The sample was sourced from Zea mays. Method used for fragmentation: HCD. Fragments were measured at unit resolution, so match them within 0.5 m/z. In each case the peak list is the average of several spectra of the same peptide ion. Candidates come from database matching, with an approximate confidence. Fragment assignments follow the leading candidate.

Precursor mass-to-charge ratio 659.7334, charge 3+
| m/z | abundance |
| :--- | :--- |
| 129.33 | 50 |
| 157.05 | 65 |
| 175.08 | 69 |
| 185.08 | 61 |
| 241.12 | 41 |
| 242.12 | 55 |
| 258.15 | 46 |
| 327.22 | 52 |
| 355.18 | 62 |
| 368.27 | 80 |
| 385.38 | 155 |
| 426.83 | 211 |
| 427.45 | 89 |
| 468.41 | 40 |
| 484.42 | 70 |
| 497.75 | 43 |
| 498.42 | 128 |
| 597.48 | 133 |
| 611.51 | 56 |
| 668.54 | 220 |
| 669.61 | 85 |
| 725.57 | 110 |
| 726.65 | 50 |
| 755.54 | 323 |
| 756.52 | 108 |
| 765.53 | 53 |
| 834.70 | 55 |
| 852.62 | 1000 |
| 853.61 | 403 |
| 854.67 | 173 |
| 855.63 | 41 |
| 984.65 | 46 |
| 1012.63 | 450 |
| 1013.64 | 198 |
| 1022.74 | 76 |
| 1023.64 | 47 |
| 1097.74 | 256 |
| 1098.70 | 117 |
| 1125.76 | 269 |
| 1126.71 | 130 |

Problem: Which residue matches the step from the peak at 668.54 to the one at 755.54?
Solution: The gap amounts to 87.00; the matching residue is serine (S) at residue mass 87.03.

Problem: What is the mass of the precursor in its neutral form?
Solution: From (m/z − 1.00728) × 3 we get 1976.178 Da.

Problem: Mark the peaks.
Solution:
175.08 y1 +R
385.38 y3 +PL
498.42 y4 +L
611.51 y5 +L
668.54 y6 +G
755.54 y7 +S
852.62 y8 +P
426.83 y8(2+)
1022.74 y10 +GL
258.15 b2 +TR
484.42 b4 +LL
597.48 b5 +L
725.57 b6 +Q
1012.63 b9 +ETG
1125.76 b10 +L
368.27 y3-NH3
834.70 y8-H2O
241.12 b2-NH3
1097.74 a10
669.61 y6+i
726.65 b6+i
756.52 y7+i
853.61 y8+i
1013.64 b9+i
1023.64 y10+i
1126.71 b10+i

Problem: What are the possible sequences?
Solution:
#1 TRLLLQETGLPSGLLPLR | 99%